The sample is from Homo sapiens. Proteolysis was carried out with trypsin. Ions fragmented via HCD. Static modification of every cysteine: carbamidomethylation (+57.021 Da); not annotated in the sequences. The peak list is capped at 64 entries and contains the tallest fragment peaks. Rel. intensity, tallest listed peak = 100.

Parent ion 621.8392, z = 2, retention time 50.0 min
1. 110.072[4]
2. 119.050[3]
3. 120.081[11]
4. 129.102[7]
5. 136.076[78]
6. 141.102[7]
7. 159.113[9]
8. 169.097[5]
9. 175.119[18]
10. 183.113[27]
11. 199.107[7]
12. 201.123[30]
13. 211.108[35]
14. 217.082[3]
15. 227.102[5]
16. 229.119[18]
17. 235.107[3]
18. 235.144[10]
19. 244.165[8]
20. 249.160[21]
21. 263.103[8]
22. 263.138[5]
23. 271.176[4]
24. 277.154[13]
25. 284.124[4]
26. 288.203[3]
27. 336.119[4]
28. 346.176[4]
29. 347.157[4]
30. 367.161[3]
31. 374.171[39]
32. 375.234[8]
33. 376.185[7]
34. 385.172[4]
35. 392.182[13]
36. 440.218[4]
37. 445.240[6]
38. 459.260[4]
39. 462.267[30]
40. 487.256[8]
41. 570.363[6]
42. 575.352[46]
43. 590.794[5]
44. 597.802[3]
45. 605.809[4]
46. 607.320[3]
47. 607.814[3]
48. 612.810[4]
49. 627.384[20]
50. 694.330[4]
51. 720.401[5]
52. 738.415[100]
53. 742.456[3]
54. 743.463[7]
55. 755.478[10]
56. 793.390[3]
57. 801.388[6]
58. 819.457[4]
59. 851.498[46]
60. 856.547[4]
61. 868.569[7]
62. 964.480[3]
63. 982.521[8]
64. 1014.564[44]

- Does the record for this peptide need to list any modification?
  Yes: acetylation on the N-terminus.

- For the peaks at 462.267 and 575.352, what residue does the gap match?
  The two peaks differ by 113.085; this matches leucine or isoleucine (L/I), residue mass 113.084.

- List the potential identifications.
  (ac)-SVYLYLSSLR
How sure: 0.99

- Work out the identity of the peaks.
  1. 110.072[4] unknown
2. 119.050[3] unknown
3. 120.081[11] unknown
4. 129.102[7] unknown
5. 136.076[78] Y immonium
6. 141.102[7] unknown
7. 159.113[9] unknown
8. 169.097[5] unknown
9. 175.119[18] y1
10. 183.113[27] unknown
11. 199.107[7] unknown
12. 201.123[30] a2
13. 211.108[35] b2-H2O
14. 217.082[3] unknown
15. 227.102[5] unknown
16. 229.119[18] b2
17. 235.107[3] unknown
18. 235.144[10] VY-CO internal
19. 244.165[8] unknown
20. 249.160[21] YL-CO internal
21. 263.103[8] unknown
22. 263.138[5] VY internal
23. 271.176[4] y2-NH3
24. 277.154[13] YL internal
25. 284.124[4] unknown
26. 288.203[3] y2
27. 336.119[4] unknown
28. 346.176[4] unknown
29. 347.157[4] unknown
30. 367.161[3] unknown
31. 374.171[39] b3-H2O
32. 375.234[8] y3
33. 376.185[7] unknown
34. 385.172[4] unknown
35. 392.182[13] b3
36. 440.218[4] YLY internal
37. 445.240[6] y4-NH3
38. 459.260[4] unknown
39. 462.267[30] y4
40. 487.256[8] b4-H2O
41. 570.363[6] unknown
42. 575.352[46] y5
43. 590.794[5] unknown
44. 597.802[3] unknown
45. 605.809[4] unknown
46. 607.320[3] unknown
47. 607.814[3] unknown
48. 612.810[4] unknown
49. 627.384[20] unknown
50. 694.330[4] unknown
51. 720.401[5] y6-H2O
52. 738.415[100] y6
53. 742.456[3] unknown
54. 743.463[7] unknown
55. 755.478[10] unknown
56. 793.390[3] unknown
57. 801.388[6] unknown
58. 819.457[4] unknown
59. 851.498[46] y7
60. 856.547[4] unknown
61. 868.569[7] unknown
62. 964.480[3] unknown
63. 982.521[8] unknown
64. 1014.564[44] y8

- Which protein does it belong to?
  Lipase member H (LIPH, Q8WWY8), residues 251 to 260.

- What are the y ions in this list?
  y1, y2, y3, y4, y5, y6, y7 and y8.

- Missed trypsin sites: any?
  No, none.

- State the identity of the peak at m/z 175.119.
  The ion y1 accounts for m/z 175.119: the last residue (R), charge 1+.